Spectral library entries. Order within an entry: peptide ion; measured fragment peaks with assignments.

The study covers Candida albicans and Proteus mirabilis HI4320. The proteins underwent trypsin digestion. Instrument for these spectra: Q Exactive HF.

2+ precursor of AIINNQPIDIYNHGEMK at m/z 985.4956
129.102	17	y1-H2O
130.086	13	y1-NH3
132.076	11	?
136.076	10	Imm-Y
147.112	21	y1
157.133	100	a2
175.118	11	?
183.149	15	?
185.128	83	b2
212.066	33	?
226.081	11	?
228.134	47	internal-IN
229.093	31	internal-NN
237.123	19	?
243.109	24	internal-NQ
246.119	18	?
278.153	25	y2
298.214	22	b3
302.821	20	?
323.098	21	?
324.130	13	internal-HGE
325.151	29	?
326.172	23	internal-PID
340.125	26	?
342.178	26	internal-INN
357.152	32	internal-NNQ
359.204	21	?
367.236	14	?
396.188	16	?
411.161	19	?
412.253	11	b4
428.189	10	?
436.181	19	?
437.202	13	?
439.254	21	internal-PIDI
453.204	12	?
464.216	35	y4
470.236	19	internal-INNQ
507.218	18	?
509.274	20	b5-NH3
524.243	11	?
526.299	20	b5
601.275	78	y5
643.287	11	?
698.290	22	y6-NH3
714.319	13	?
715.317	50	y6
716.343	13	?
825.434	15	?
853.417	18	?
878.387	37	y7
919.426	12	?
921.442	40	?
974.449	11	?
991.462	34	y8
1039.474	17	?
1089.484	14	?
1106.482	31	y9
1170.529	12	?
1298.613	11	y11-H2O
1299.610	20	y11-NH3
1316.629	90	y11
1427.629	14	?
1428.695	12	?
Estimated probability: 99%

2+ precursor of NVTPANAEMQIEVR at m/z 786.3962
127.086	11	?
129.102	10	?
136.076	46	?
141.102	33	internal-PA-CO
144.077	10	?
147.113	8	?
155.045	12	?
158.093	15	y1-NH3
169.097	32	internal-PA
171.113	7	internal-TP-CO
172.072	35	?
175.119	41	y1
186.087	10	internal-AN
186.124	85	a2
187.071	9	?
197.092	21	b2-NH3
199.107	12	internal-TP
214.118	65	b2
215.140	7	internal-IE-CO
232.140	8	?
242.078	15	?
243.133	8	internal-IE
251.101	7	?
252.135	8	internal-TPA-H2O
256.127	17	?
270.145	8	internal-TPA
274.188	35	y2
276.145	11	?
279.098	14	?
281.114	9	?
283.107	7	?
283.139	31	internal-PAN
284.087	16	?
294.155	20	?
298.138	9	b3-NH3
301.114	49	?
302.795	7	?
302.835	8	?
315.166	29	b3
354.176	12	internal-PANA
403.231	8	y3
404.225	9	?
419.154	8	?
483.222	8	internal-PANAE
505.271	12	?
516.313	12	y4
619.316	35	?
644.369	13	y5
718.384	74	?
775.412	42	y6
831.468	49	?
904.453	29	y7
975.486	27	y8
994.530	43	?
1072.500	7	y9-NH3
1089.531	38	y9
1109.558	39	?
1160.577	25	y10
1178.605	9	?
1240.593	7	y11-NH3
1257.625	100	y11
1272.622	31	?
1358.669	19	y12
1359.654	10	?
Estimated probability: 99%